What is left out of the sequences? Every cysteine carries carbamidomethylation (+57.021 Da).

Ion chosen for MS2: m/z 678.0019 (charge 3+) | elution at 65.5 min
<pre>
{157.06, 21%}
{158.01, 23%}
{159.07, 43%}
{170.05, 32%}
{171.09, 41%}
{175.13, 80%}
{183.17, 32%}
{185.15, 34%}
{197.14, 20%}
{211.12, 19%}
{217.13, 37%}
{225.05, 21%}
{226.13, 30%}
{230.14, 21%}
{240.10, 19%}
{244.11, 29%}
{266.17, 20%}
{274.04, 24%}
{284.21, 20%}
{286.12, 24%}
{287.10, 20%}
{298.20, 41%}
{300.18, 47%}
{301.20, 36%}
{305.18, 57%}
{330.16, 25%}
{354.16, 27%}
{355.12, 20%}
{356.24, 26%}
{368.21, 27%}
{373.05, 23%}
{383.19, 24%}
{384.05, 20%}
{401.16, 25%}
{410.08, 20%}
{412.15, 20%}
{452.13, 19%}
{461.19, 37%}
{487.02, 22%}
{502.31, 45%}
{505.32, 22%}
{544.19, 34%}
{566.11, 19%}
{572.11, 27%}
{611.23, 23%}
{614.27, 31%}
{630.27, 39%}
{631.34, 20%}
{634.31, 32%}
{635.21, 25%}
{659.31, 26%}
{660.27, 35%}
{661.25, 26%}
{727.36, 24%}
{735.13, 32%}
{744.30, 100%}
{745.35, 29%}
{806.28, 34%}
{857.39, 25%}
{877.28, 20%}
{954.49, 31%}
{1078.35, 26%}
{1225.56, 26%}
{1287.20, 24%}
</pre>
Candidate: STMDHYAASNPLNKEVVR [99%]
Chemical formula: C86H138N26O29S
Explained intensity: 39%
Source protein: Cytochrome bd-I ubiquinol oxidase subunit 2 (cydB, P0ABK4)
Protein positions: 233-250
Organism: Escherichia coli
Precursor neutral mass: 2030.984 Da
Interpreted peaks: 744.30 (y6), 175.13 (y1), 502.31 (y4), 171.09 (b2-H2O), 630.27 (y5), 806.28 (b7), 735.13 (b6), 954.49 (y8), 614.27 (y11++), 745.35 (y6 M+1), 572.11 (b5), 368.21 (b6++), 356.24 (y3-NH3), 1078.35 (b10), 857.39 (y7), 727.36 (y6-NH3), 274.04 (y2), 158.01 (y1-NH3), 373.05 (y3), 157.06 (y1-H2O), 631.34 (y5 M+1), 877.28 (b8)

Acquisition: The material is from Escherichia coli. Conditions of this sample: material: cells. Digest: trypsin. The instrument in this experiment was Orbitrap Fusion Lumos. Fragment m/z values are accurate only to about 0.5.